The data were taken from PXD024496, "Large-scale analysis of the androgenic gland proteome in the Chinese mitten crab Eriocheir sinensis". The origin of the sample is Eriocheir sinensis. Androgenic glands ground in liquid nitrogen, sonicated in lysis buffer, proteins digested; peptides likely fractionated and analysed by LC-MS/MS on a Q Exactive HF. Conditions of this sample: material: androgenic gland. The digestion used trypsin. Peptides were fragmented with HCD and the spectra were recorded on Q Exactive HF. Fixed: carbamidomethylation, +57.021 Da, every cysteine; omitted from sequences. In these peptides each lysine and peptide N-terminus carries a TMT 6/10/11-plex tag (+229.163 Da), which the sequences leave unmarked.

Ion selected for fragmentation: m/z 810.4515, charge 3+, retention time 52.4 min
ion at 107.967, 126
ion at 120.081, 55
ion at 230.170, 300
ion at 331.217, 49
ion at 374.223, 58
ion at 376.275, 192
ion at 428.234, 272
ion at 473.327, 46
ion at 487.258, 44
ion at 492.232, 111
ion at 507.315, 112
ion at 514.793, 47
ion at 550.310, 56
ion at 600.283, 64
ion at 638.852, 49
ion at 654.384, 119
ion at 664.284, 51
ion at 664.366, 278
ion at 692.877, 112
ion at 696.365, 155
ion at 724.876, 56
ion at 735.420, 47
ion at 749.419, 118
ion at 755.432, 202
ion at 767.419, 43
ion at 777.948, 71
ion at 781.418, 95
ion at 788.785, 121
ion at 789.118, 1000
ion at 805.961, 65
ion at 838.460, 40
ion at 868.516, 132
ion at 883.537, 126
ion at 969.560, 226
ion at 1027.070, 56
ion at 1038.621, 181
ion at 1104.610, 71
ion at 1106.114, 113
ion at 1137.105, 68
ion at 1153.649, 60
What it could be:
1. M(ox)N(deam)GDKAAIDGIITFMK - 0.99
Modified residues: oxidation on M1 and deamidation on N2
Precursor mass error: +0.5 ppm
Intensity explained: 70%
Cleavages seen: 11 of 15
Protein: Triosephosphate isomerase (E2IQA7)
Location: 15-30
Precursor neutral mass: 2428.333 Da
Stretches of unproven order: G3-D4, K5-I8
Interpreted peaks:
376.275: y1 +K
507.315: y2 +M
654.384: y3 +F
755.432: y4 +T
868.516: y5 +I
1038.621: y7 +GI
1153.649: y8 +D
883.537: y12^2
969.560: y14^2 +GD
1027.070: y15^2 +N(deam)
492.232: b2 +M(ox)N(deam)
664.284: b4 +GD
638.852: b8^2
696.365: b9^2 +D
724.876: b10^2 +G
781.418: b11^2 +I
428.234: b2-64
600.283: b4-64
789.118: precursor-64^3
120.081: immonium F
230.170: tag ion